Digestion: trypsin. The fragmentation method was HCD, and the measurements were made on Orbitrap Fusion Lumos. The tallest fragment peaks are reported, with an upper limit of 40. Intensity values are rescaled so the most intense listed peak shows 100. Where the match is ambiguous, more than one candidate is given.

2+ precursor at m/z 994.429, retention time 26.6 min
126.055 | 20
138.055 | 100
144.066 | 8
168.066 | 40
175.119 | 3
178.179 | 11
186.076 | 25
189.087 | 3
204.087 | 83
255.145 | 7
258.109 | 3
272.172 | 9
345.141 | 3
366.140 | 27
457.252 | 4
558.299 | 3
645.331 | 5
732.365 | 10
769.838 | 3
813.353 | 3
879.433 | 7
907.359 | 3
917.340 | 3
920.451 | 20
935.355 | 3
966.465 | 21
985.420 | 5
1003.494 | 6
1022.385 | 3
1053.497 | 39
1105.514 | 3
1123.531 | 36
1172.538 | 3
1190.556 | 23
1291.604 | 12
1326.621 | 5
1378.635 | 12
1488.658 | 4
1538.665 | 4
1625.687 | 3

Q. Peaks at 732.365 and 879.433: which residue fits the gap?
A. A gap of 147.068 fits phenylalanine (F), residue mass 147.068.

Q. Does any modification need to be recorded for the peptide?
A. Yes. Modification(s): carbamidomethylation on C6.

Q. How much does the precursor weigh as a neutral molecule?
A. (m/z − 1.00728) × 2 = 1986.843 Da.

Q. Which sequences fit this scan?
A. TSSSSC(cam)STHSSFSSTGQPR
Chance of being right: 0.99

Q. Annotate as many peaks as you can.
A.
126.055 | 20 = none
138.055 | 100 = none
144.066 | 8 = none
168.066 | 40 = none
175.119 | 3 = y1
178.179 | 11 = none
186.076 | 25 = none
189.087 | 3 = b2
204.087 | 83 = none
255.145 | 7 = y2-17
258.109 | 3 = b3-18
272.172 | 9 = y2
345.141 | 3 = b4-18
366.140 | 27 = none
457.252 | 4 = y4
558.299 | 3 = y5
645.331 | 5 = y6
732.365 | 10 = y7
769.838 | 3 = y14^2
813.353 | 3 = y15^2
879.433 | 7 = y8
907.359 | 3 = a9
917.340 | 3 = b9-18
920.451 | 20 = none
935.355 | 3 = b9
966.465 | 21 = y9
985.420 | 5 = p-18^2
1003.494 | 6 = none
1022.385 | 3 = b10
1053.497 | 39 = y10
1105.514 | 3 = none
1123.531 | 36 = none
1172.538 | 3 = y11-18
1190.556 | 23 = y11
1291.604 | 12 = y12
1326.621 | 5 = none
1378.635 | 12 = y13
1488.658 | 4 = none
1538.665 | 4 = y14
1625.687 | 3 = y15

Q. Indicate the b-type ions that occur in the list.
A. b2, b9 and b10.

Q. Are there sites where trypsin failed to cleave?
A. No.

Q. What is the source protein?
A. Rho guanine nucleotide exchange factor 6 (Arhgef6, Q8K4I3, Mus musculus), residues 558 to 576.

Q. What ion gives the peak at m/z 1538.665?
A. Assignment for m/z 1538.665: y14, i.e. the last 14 residues (CSTHSSFSSTGQPR), charge 1+.